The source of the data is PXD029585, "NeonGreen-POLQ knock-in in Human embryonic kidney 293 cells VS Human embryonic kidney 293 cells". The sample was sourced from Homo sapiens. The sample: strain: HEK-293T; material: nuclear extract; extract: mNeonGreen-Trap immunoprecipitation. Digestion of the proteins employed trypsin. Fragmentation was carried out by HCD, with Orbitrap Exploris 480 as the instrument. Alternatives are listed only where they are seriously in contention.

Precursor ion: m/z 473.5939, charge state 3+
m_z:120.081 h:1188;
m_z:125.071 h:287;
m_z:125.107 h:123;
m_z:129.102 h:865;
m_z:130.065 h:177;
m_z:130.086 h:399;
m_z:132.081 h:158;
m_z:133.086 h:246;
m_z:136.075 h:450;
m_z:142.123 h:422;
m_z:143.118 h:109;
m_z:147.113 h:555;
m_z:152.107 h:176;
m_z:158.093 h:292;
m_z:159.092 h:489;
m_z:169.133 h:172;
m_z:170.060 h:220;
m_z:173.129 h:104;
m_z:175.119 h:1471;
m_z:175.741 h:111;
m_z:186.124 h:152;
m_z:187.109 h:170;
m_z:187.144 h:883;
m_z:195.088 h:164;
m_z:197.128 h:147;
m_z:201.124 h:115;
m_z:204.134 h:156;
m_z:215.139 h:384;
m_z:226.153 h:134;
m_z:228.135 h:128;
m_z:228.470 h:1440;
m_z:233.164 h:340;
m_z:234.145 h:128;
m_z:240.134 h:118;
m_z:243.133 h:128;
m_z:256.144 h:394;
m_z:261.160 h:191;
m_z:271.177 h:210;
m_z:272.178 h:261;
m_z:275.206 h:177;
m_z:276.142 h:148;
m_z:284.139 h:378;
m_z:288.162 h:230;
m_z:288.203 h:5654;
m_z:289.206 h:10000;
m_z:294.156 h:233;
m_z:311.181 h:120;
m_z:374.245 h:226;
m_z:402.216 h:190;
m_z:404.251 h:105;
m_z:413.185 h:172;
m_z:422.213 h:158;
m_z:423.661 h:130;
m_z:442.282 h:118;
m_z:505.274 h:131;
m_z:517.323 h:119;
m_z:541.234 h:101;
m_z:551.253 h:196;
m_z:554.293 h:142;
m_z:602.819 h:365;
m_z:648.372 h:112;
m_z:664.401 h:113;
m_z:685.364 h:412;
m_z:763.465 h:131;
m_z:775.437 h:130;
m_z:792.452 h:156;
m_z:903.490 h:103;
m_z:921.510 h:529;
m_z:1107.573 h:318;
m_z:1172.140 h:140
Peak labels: immonium F at 120.081; y1-H2O at 129.102; y1-NH3 at 130.086; y1 at 147.113; immonium W at 159.092; a2 at 187.144; b2-H2O at 197.128; b2 at 215.139; y2 at 275.206; y9+++ at 402.216; y3 at 404.251; y8++ at 554.293; y9++ at 602.819; y5 at 664.401; y6-NH3 at 775.437; y6 at 792.452; y7-H2O at 903.490; y7 at 921.510; y8 at 1107.573
Assignment: LTPWEQFLEKK (high, 99%)
Modifications: none; Elemental formula: C68H103N15O18; Error: -0.5 ppm; Cleavages seen: 8 of 10; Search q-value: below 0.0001; Protein: ESF1 homolog (ESF1, Q9H501); Residues: 629-639; Organism: Homo sapiens; Residues whose order the peaks leave open: L1-T2, F7-L8